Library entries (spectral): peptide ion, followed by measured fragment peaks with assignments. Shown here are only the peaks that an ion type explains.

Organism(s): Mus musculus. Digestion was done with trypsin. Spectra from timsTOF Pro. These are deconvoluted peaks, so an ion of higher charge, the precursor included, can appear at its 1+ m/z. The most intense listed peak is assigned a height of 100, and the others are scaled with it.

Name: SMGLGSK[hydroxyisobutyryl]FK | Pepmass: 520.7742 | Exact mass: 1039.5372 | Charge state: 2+
mass | Abundance | Ion
276.100 | 7 | b3
294.180 | 1 | y2
361.189 | 5 | a4
389.184 | 5 | b4
446.209 | 1 | b5
508.310 | 3 | y3
595.342 | 7 | y4
652.364 | 51 | y5
765.448 | 13 | y6
804.459 | 2 | y7-H2O
822.470 | 100 | y7
894.437 | 1 | b8
953.509 | 8 | y8
1040.542 | 42 | prec
Estimated probability: 90%